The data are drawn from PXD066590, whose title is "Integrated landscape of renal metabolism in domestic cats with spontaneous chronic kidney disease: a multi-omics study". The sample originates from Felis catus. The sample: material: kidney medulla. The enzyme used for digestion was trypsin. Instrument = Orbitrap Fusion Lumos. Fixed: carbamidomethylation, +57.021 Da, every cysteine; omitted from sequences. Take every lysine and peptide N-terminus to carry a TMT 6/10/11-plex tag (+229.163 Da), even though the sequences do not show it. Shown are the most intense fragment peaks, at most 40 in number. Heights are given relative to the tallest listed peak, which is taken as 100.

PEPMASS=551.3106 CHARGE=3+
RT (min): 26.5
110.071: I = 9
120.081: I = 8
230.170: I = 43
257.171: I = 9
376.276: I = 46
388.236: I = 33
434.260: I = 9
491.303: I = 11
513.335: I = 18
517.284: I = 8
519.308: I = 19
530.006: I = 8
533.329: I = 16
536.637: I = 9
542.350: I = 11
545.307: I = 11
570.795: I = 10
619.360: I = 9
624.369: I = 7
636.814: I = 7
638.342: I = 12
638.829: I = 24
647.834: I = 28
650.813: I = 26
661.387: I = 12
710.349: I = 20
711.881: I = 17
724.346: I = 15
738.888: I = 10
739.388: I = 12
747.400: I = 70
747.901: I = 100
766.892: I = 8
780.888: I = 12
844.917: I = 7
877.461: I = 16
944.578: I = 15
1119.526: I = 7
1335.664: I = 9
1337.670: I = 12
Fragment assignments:
y1+ +K: 376.276
y2+ +D: 491.303
y3+ +Q: 619.360
y4++ +R: 388.236
y9++: 638.342
b2+ +FG: 434.260
b3+ +V: 533.329
b4+ +Q: 661.387
b6+ +TD: 877.461
b7++ +R: 517.284
b9++ +QD: 638.829
precursor-H2O+++: 545.307
imm(F): 120.081
whole tag: 230.170
Peptide call: FGVQTDRQDK
Assignment confidence: 0.99
Share of listed intensity explained: 35%; Bonds covered: 8 of 9; Protein: SH3 domain-containing protein (CTTN, A0ABI8AHJ4); Residues: 236-245; Taxon: Felis catus; Order not shown by the fragments: T5-D6